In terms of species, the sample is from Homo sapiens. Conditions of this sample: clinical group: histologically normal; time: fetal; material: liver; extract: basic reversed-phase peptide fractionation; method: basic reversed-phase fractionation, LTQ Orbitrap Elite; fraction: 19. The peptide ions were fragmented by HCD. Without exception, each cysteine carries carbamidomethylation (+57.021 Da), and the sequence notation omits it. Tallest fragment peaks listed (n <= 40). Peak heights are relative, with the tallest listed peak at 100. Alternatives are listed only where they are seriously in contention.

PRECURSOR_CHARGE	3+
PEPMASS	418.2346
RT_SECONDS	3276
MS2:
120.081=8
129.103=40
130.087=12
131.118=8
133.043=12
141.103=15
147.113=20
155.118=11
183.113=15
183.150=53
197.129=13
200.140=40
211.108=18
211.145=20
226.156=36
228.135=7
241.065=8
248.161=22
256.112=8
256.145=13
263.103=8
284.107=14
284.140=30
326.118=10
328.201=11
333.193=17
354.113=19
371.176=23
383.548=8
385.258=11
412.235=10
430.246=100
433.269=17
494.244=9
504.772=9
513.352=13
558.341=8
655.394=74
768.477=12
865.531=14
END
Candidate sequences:
#1 NLCPLPKPWK, 99%
Modifications: only the fixed ones
Elemental formula: C59H93N15O13S
Precursor mass error: +1.7 ppm
Bond coverage: 8 of 9
Organism: Homo sapiens
Stretches of unproven order: N1-L2
Explained peaks: y1-H2O = 129.103; y1-NH3 = 130.087; imm C(cam) = 133.043; y1 = 147.113; PL-CO internal = 183.150; a2 = 200.140; b2-NH3 = 211.108; PL internal = 211.145; PK internal = 226.156; b2 = 228.135; PW-CO internal = 256.145; PW internal = 284.140; y5++ = 328.201; y2 = 333.193; LCP internal = 371.176; y3-H2O = 412.235; y3 = 430.246; y7++ = 433.269; y8-NH3++ = 504.772; y4 = 558.341; y5 = 655.394; y6 = 768.477; y7 = 865.531